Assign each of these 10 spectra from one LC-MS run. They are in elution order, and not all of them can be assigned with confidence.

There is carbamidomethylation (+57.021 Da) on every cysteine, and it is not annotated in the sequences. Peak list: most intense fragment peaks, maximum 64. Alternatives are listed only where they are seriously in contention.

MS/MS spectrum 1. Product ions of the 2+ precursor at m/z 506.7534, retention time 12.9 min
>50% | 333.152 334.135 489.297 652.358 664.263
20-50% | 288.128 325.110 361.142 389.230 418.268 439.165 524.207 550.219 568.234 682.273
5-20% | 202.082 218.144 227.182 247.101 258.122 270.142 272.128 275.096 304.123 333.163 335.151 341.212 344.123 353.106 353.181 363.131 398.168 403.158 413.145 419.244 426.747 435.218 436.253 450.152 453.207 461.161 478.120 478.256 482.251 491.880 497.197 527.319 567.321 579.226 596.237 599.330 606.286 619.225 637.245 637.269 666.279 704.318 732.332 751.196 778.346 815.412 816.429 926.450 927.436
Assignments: 218.14 = y(2) | 489.30 = y(5) | 652.36 = y(6) | 815.41 = y(7) | 361.14 = b(3) | 524.21 = b(4) | 682.27 = b(6) | 344.12 = b(3)-NH3 | 664.26 = b(6)-H2O | 333.15 = a(3) | 398.17 = internal YYA | 435.22 = internal YASI
ID: NT[Dehydrated]YYASIAK
Certainty: 0.90
Also possible: none in contention
Modifications: dehydration on T2; Share of listed intensity explained: 33%; Backbone bonds with an ion: 5 of 8; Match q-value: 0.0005

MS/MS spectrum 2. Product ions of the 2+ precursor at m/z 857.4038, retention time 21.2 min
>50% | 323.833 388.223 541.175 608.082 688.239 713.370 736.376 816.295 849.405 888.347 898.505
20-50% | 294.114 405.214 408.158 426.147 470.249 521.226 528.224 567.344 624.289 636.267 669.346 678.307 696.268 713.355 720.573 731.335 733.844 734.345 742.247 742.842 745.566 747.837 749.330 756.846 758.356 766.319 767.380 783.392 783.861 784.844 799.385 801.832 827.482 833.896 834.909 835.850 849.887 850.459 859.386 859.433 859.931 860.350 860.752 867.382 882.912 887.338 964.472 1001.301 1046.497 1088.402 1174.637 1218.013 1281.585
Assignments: 567.34 = y(5) | 827.48 = y(7) | 898.51 = y(8) | 713.37 = y(12)++ | 426.15 = b(3) | 541.18 = b(4) | 688.24 = b(5) | 816.30 = b(6) | 887.34 = b(7) | 678.31 = b(11)-H2O++
ID: CQHDFQAPYLLHGK
Certainty: 0.75
Also possible: none in contention

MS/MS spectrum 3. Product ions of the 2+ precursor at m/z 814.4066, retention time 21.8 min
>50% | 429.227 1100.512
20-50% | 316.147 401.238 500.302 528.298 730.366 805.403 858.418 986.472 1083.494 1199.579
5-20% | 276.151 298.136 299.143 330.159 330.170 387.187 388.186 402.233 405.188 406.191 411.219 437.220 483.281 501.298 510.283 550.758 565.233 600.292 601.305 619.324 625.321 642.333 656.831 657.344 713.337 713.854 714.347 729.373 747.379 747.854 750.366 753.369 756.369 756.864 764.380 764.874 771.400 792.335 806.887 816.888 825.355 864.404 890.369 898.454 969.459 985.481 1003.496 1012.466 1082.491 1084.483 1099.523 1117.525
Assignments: 276.15 = y(2) | 405.19 = y(3) | 619.32 = y(5) | 747.38 = y(6) | 858.42 = y(7) | 986.47 = y(8) | 1100.51 = y(9) | 550.76 = y(9)++ | 1199.58 = y(10) | 600.29 = y(10)++ | 656.83 = y(11)++ | 714.35 = y(12)++ | 764.87 = y(13)++ | 316.15 = b(3) | 429.23 = b(4) | 528.30 = b(5) | 642.33 = b(6) | 387.19 = y(3)-H2O | 601.31 = y(5)-H2O | 729.37 = y(6)-H2O | 730.37 = y(6)-NH3 | 1082.49 = y(9)-H2O | 1083.49 = y(9)-NH3 | 756.37 = y(13)-NH3++ | 298.14 = b(3)-H2O | 411.22 = b(4)-H2O | 510.28 = b(5)-H2O | 625.32 = b(6)-NH3 | 753.37 = b(7)-NH3 | 864.40 = b(8)-NH3 | 401.24 = a(4) | 500.30 = a(5) | 805.40 = parent-H2O++
ID: VTDLVNQQ[Ammonia-loss]QTLEEK
Certainty: 0.30
Also possible: VTDLVN[Ammonia-loss]QQQTLEEK (confidence 0.30); VTDLVNQQQ[Ammonia-loss]TLEEK (confidence 0.05)

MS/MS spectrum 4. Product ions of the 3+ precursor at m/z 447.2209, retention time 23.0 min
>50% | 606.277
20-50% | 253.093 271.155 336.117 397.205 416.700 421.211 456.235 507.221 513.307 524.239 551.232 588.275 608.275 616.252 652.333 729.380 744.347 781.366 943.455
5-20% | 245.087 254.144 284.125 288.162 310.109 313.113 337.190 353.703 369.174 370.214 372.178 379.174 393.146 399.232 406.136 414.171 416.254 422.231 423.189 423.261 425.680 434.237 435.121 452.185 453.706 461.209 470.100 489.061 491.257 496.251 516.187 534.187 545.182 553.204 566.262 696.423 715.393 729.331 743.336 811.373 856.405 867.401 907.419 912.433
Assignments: 434.24 = y(3) | 491.26 = y(4) | 606.28 = y(5) | 743.34 = y(6) | 372.18 = y(6)++ | 943.46 = y(8) | 284.13 = b(3) | 397.21 = b(4) | 588.28 = y(5)-H2O | 310.11 = internal HDG
ID: PEGLSIHDGTWK
Certainty: 0.99
Also possible: none in contention
Modifications: none; Share of listed intensity explained: 23%; Backbone bonds with an ion: 6 of 11; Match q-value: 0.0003

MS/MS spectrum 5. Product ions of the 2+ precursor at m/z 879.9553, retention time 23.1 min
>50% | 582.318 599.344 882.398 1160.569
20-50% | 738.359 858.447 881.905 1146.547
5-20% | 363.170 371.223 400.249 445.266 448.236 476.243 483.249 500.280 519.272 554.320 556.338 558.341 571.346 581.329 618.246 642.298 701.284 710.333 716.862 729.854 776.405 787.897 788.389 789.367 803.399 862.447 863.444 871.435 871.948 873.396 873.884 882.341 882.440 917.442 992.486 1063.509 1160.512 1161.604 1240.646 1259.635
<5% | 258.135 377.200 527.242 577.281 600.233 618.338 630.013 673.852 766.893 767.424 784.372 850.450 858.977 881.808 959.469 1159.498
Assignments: 377.20 = y(3) | 448.24 = y(4) | 519.27 = y(5) | 618.34 = y(6) | 776.41 = y(8) | 863.44 = y(9) | 992.49 = y(10) | 1063.51 = y(11) | 1160.57 = y(12) | 738.36 = y(15)++ | 787.90 = y(16)++ | 371.22 = b(4) | 599.34 = b(6) | 767.42 = b(8) | 1240.65 = b(13) | 729.85 = y(15)-NH3++ | 581.33 = b(6)-H2O | 582.32 = b(6)-NH3 | 483.25 = b(10)-H2O++ | 871.44 = parent-NH3++
ID: ALVSGK[Carbamyl]PAESSAVAATEK
Certainty: 0.90
Also possible: none in contention
Modifications: carbamylation on K6; Share of listed intensity explained: 45%; Backbone bonds with an ion: 12 of 17; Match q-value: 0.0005

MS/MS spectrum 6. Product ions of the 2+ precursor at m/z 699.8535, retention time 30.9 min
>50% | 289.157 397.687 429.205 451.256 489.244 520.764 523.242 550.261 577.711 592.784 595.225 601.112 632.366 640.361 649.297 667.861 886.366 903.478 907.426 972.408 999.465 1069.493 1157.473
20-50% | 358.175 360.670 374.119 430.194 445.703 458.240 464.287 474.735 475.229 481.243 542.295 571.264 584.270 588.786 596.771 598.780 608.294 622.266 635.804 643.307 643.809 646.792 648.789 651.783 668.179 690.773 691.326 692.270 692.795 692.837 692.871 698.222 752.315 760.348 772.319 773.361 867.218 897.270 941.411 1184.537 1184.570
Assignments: 289.16 = y(2) | 760.35 = y(6) | 907.43 = y(7) | 643.31 = y(11)++ | 445.70 = y(7)-NH3++ | 643.81 = y(11)++ M+1
ID: IAGLHFDQEVNR
Certainty: 0.45
Also possible: none in contention

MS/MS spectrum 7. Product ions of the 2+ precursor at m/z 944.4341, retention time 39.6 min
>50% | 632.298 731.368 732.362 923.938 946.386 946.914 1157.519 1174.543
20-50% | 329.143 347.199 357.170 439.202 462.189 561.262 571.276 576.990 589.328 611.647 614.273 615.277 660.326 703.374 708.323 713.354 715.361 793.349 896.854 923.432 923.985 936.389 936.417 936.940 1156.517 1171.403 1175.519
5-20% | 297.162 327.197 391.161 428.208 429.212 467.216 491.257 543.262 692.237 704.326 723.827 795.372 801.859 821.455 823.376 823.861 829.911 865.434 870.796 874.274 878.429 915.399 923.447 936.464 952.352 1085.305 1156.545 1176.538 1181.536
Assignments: 589.33 = y(6) | 1157.52 = y(11) | 823.86 = y(16)++ | 357.17 = b(4) | 428.21 = b(5) | 632.30 = b(7) | 731.37 = b(8) | 467.22 = b(6)-H2O | 713.35 = b(8)-H2O | 703.37 = a(8)
ID: AAVDAGFVPN[Ammonia-loss]DMQVGQTGK
Certainty: 0.15
Also possible: AAVDAGFVPNDMQ[Ammonia-loss]VGQTGK (confidence 0.10)

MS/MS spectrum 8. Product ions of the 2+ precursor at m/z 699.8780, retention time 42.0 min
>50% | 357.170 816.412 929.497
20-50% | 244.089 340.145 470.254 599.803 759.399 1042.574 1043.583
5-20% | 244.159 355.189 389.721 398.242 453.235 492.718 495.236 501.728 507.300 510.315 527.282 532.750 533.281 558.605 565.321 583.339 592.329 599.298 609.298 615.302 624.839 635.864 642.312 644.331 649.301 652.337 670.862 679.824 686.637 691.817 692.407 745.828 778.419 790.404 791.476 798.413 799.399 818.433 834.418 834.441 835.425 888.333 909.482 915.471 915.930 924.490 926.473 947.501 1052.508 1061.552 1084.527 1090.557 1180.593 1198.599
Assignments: 244.16 = y(2) | 398.24 = y(4) | 759.40 = y(7) | 816.41 = y(8) | 929.50 = y(9) | 1042.57 = y(10) | 244.09 = b(2) | 357.17 = b(3) | 470.25 = b(4) | 583.34 = b(5) | 644.33 = y(6)-H2O | 798.41 = y(8)-H2O | 799.40 = y(8)-NH3 | 340.15 = b(3)-NH3 | 453.24 = b(4)-NH3 | 565.32 = b(5)-H2O
ID: DQLLLGPTYAT[Dehydrated]PK
Certainty: 0.25
Also possible: DQLLLGPT[Dehydrated]YATPK (confidence 0.10)

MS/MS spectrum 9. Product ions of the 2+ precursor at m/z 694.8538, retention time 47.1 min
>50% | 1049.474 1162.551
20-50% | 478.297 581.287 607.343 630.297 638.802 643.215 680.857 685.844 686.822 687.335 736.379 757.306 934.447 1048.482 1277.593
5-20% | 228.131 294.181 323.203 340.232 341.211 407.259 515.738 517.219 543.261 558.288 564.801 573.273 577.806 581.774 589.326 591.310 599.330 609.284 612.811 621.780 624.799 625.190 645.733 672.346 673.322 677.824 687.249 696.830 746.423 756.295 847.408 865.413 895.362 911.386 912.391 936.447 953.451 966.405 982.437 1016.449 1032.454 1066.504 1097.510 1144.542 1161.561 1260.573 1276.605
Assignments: -
ID: unidentified

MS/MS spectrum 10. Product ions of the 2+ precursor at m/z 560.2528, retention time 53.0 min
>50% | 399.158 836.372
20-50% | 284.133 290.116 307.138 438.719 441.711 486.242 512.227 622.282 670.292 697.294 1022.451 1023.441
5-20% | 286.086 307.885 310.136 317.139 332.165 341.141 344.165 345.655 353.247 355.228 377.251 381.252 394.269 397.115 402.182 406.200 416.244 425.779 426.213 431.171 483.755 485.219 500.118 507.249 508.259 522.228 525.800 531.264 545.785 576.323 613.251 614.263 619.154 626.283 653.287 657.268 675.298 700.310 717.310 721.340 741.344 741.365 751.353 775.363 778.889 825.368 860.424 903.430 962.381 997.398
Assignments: 307.14 = y(2) | 406.20 = y(3) | 507.25 = y(4) | 622.28 = y(5) | 721.34 = y(6) | 836.37 = y(7) | 1022.45 = y(8) | 284.13 = b(2) | 399.16 = b(3) | 613.25 = b(5) | 290.12 = y(2)-NH3 | 431.17 = internal DVDT
ID: PWDVDTVCK
Certainty: 0.99
Also possible: none in contention
Modifications: only the fixed ones; Share of listed intensity explained: 35%; Backbone bonds with an ion: 7 of 8; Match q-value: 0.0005

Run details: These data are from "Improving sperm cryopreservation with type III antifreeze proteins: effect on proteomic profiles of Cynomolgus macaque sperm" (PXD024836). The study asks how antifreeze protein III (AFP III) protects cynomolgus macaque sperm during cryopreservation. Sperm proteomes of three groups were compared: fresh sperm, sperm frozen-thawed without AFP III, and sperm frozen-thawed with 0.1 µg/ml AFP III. The sample: organism: Macaca fascicularis; material: sperm. The digestion used trypsin. The mass spectrometer was timsTOF Pro.